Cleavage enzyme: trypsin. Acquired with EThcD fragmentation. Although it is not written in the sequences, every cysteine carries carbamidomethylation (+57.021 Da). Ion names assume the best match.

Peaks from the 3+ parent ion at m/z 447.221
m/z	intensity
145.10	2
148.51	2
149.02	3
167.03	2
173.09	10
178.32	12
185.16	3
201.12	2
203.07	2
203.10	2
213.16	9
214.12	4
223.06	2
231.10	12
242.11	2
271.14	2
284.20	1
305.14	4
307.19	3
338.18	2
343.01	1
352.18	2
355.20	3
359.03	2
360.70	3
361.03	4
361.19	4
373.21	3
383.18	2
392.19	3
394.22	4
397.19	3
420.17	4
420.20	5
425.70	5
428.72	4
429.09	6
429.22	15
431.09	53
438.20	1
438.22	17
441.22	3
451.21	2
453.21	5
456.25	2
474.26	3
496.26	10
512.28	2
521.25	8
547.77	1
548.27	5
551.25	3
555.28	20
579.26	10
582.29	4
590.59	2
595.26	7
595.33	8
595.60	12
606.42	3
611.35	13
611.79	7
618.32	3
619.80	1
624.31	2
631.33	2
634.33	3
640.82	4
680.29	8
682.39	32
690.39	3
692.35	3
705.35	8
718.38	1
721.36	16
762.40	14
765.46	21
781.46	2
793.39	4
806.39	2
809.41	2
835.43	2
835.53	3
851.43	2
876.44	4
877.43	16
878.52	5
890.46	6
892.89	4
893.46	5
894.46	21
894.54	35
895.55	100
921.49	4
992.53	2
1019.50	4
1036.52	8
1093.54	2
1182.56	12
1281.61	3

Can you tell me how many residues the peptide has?
The peptide is 11 residues long.

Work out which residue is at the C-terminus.
The residue is arginine (R).

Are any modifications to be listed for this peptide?
No, none.

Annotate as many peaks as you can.
m/z 338.18: y2
m/z 809.41: y6
m/z 555.28: y9 2+
m/z 619.80: y10 2+
m/z 451.21: z3
m/z 579.26: z4
m/z 692.35: z5
m/z 793.39: z6
m/z 921.49: z7
m/z 1036.52: z8
m/z 1093.54: z9
m/z 611.79: z10 2+
m/z 231.10: b2
m/z 305.14: c3
m/z 420.17: c4
m/z 548.27: c5
m/z 762.40: c7
m/z 890.46: c8
m/z 1019.50: c9
m/z 1182.56: c10
m/z 203.10: a2
m/z 441.22: precursor-H2O 3+

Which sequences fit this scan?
{"TEGDKTIQEYR": 0.99}
Another precursor seems to contribute: IVAVLHDK [z=2] - b2 213.16, b3 284.20, y4 512.28, y5 611.35, y6 682.39, y7 781.46